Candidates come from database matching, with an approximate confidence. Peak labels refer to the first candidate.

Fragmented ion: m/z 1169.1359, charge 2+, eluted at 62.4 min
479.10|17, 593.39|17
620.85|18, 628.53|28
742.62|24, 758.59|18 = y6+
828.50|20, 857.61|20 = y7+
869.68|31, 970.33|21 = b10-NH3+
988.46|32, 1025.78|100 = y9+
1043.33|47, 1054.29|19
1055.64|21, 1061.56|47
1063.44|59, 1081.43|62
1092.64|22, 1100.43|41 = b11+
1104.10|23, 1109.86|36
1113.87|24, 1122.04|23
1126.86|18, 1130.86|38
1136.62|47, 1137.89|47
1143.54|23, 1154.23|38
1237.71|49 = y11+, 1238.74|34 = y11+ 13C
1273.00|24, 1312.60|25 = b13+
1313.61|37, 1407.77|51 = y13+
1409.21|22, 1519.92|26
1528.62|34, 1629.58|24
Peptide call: EKADSLSQAGLPDPAVLEIQQK
Conf.: 90%
Runners-up: none in contention
Monoisotopic mass: 2336.2224 Da | Precursor mass error: +14.9 ppm | Bonds covered: 5 of 21 | Order not shown by the fragments: E1-A9, G10-L11, P12-D13, P14-A15, L17-K22

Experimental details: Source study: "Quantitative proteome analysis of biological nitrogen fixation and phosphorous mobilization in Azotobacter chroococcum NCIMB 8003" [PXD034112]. Label-free quantitative proteomics of the free-living diazotroph Azotobacter chroococcum grown under nitrogen-fixing (diazotrophic) and/or phosphorus-mobilizing conditions. Cells were sampled at matched growth and consumption rates to compare proteome changes between conditions. The dataset was later reanalysed to test how statistical methods affect functional enrichment. Recorded for this sample: organism: Azotobacter chroococcum; strain: NCIMB 8003; material: cells. Protease used: trypsin. Which instrument and fragmentation? Orbitrap Fusion and CID. Low-resolution MS/MS; allow 0.5 m/z on fragment masses.